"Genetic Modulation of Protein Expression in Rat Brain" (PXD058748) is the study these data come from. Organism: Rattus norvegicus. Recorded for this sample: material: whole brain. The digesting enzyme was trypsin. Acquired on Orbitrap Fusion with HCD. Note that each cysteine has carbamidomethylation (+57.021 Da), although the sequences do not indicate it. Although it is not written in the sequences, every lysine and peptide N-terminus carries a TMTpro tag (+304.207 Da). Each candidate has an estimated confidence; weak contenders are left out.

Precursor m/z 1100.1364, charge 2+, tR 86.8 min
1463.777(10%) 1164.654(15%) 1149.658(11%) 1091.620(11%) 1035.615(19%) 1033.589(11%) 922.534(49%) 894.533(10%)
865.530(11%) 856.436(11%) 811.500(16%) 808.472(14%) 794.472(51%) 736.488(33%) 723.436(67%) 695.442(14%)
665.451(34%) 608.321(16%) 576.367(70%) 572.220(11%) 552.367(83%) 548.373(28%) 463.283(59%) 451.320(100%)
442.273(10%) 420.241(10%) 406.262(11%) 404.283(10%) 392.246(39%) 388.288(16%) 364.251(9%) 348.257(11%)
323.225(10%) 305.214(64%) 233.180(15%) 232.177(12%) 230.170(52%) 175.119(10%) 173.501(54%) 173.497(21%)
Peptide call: SALFAQLNQGEAITK [0.99]
PTMs: only the fixed ones; Formula: C86[13C]14H165N21[15N]4O29; Theoretical neutral mass: 2198.2556 Da; Mass error: +1.2 ppm; Bond coverage: 13 of 14; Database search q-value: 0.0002; Protein match: Adenylyl cyclase-associated protein 2 (Cap2, P52481); Species: Rattus norvegicus; Order not fixed by the main ion series: Q9-G10
Annotation: 305.21 is intact tag, 364.25 is a1, 392.25 is b1, 451.32 is y1, 463.28 is b2, 548.37 is a3, 552.37 is y2, 576.37 is b3, 665.45 is y3, 695.44 is a4, 723.44 is b4, 736.49 is y4, 794.47 is b5, 865.53 is y5, 894.53 is a6, 922.53 is b6, 1033.59 is y7-NH3, 1035.62 is b7, 1091.62 is prec-NH3 2+, 1149.66 is b8, 1164.65 is y8, 1463.78 is b11